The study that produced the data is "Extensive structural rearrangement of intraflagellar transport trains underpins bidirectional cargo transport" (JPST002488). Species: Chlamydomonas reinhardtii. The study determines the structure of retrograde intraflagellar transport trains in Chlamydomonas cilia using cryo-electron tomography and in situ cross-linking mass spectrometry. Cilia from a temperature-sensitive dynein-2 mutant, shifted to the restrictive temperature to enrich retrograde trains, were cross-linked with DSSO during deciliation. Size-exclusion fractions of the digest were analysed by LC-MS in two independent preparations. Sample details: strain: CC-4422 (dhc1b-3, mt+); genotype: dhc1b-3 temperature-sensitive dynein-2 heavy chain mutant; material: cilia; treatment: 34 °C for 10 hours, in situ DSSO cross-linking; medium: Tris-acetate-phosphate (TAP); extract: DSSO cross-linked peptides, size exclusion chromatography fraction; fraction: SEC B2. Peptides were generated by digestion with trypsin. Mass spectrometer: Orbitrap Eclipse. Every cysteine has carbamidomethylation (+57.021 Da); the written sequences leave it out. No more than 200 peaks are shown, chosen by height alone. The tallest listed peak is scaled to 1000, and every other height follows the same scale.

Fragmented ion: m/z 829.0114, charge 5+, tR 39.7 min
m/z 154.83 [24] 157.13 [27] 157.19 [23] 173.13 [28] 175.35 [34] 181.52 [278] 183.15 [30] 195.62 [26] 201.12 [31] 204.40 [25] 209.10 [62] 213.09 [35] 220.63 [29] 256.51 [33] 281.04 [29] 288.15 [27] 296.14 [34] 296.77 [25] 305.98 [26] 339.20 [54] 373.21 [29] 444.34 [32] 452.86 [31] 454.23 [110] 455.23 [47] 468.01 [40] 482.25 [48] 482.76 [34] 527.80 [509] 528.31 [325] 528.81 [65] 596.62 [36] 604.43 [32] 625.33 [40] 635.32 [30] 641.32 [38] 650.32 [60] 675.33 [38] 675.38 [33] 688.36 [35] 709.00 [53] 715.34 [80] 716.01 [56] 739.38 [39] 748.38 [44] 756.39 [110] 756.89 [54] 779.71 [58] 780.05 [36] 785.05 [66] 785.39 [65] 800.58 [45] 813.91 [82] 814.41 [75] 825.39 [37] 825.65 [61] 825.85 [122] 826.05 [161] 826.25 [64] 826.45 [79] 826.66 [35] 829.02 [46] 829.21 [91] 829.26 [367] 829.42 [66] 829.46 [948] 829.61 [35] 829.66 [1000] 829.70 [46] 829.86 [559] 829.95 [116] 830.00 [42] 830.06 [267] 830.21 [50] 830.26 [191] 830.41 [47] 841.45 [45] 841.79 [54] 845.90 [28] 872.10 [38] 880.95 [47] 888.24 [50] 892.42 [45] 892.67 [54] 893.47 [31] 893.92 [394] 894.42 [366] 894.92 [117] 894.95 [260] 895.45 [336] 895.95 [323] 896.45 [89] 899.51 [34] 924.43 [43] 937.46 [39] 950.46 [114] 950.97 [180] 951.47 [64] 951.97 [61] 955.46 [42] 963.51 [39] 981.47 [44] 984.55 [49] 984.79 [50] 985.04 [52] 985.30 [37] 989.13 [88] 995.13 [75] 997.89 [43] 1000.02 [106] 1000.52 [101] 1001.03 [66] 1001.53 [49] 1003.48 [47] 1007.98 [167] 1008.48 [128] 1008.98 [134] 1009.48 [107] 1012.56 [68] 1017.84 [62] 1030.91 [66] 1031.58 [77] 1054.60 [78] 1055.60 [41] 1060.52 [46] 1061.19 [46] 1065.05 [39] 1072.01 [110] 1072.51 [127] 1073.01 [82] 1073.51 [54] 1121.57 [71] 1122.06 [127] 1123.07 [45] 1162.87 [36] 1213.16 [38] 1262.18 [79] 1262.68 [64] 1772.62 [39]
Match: KM[Oxidation]TTTALQAMANAKPDVPLQDICDNLDDPRDVEIVAR - moderate; alternatively KMTTTALQAM[Oxidation]ANAKPDVPLQDICDNLDDPRDVEIVAR - very low
Localization is not certain.
Source protein: TmcB/TmcC TPR repeats domain-containing protein (CHLRE_01g004124v5, A0A2K3E4X8) | Residues: 370-406 | Species: Chlamydomonas reinhardtii | Observed mass: 4140.021 Da
Identified fragments (first sequence): internal-PLQ at 339.20, internal-PLQD at 454.23, internal-PLQD isotope at 455.23, y9 2+ at 527.80, y9 2+ isotope at 528.31, y9 2+ 2nd isotope at 528.81, b6 at 650.32, b13 2+ at 675.33, b14 2+ at 739.38, y13 2+ at 756.39, y13 2+ isotope at 756.89, y20 3+ at 785.05, y20 3+ isotope at 785.39, y14 2+ at 813.91, y14 2+ isotope at 814.41, y15 2+ at 893.92, y15 2+ isotope at 894.42, y15 2+ 2nd isotope at 894.92, b17 2+ at 894.95, b17 2+ isotope at 895.45, b17 2+ 2nd isotope at 895.95, b17 2+ 3rd isotope at 896.45, y16 2+ at 950.46, y16 2+ isotope at 950.97, y16 2+ 2nd isotope at 951.47, y16 2+ 3rd isotope at 951.97, b19 2+ at 1000.02, b19 2+ isotope at 1000.52, b19 2+ 2nd isotope at 1001.03, b19 2+ 3rd isotope at 1001.53, y17 2+ at 1007.98, y17 2+ isotope at 1008.48, y17 2+ 2nd isotope at 1008.98, y17 2+ 3rd isotope at 1009.48, y9 at 1054.60, y9 isotope at 1055.60, y28 3+ at 1060.52, y18 2+ at 1072.01, y18 2+ isotope at 1072.51, y18 2+ 2nd isotope at 1073.01, y18 2+ 3rd isotope at 1073.51, b21 2+ at 1121.57, b21 2+ isotope at 1122.06